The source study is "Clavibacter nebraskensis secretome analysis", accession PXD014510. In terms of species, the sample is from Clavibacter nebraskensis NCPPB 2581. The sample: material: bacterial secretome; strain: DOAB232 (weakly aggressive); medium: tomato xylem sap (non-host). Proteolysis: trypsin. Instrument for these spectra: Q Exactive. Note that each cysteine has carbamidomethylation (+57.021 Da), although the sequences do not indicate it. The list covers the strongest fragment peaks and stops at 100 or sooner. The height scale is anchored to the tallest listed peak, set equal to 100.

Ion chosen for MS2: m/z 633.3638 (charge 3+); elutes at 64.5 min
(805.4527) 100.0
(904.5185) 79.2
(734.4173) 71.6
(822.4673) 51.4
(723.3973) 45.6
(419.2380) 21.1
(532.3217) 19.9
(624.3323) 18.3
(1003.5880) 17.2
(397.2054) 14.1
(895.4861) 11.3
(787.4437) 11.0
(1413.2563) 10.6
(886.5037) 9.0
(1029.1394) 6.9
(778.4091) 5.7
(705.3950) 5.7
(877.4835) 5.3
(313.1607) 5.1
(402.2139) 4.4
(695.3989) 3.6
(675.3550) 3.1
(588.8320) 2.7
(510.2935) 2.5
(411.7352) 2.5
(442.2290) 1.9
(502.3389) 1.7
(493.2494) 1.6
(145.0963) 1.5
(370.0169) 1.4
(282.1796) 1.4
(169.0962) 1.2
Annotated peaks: 419.24 = y3; 532.32 = y4; 734.42 = y6; 805.45 = y7; 904.52 = y8; 1003.59 = y9; 895.49 = b10; 402.21 = y3-NH3; 787.44 = y7-H2O; 886.50 = y8-H2O; 778.41 = b9-H2O; 145.10 = a2; 169.10 = internal AP; 282.18 = internal PAL; 397.21 = internal PALD; 510.29 = internal PALDL
Peptide: TAPALDLGGVVVATTLPFR, 90%
Modifications: none; Chemical formula: C87H144N22O25; Calculated mass: 1897.0673 Da; Precursor mass error: +1.2 ppm; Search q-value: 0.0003; Measured neutral mass: 1897.070 Da; Order not fixed by the main ion series: T1-V10, P17-R19